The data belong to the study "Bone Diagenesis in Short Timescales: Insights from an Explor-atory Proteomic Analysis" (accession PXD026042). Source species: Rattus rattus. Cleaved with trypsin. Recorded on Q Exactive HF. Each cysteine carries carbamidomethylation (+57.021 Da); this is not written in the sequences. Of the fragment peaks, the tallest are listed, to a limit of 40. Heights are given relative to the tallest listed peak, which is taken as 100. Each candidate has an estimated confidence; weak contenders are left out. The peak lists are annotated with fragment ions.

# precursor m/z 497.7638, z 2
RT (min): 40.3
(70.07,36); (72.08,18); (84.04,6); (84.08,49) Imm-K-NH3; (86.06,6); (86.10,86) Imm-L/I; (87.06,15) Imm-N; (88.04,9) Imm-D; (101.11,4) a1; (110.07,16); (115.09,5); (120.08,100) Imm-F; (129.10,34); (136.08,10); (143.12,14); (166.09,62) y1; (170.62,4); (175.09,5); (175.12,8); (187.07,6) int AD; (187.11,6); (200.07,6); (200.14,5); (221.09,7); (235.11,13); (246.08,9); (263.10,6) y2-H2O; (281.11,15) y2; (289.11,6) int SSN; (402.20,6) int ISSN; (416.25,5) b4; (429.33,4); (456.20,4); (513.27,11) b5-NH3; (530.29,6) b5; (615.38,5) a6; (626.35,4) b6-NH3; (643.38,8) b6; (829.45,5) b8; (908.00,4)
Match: KISSNLADF
Match confidence: 99%
Chemical formula: C44H71N11O15
Matched intensity: 65%
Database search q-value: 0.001
Observed mass: 993.513 Da
Peptide ends: one end was not made by the enzyme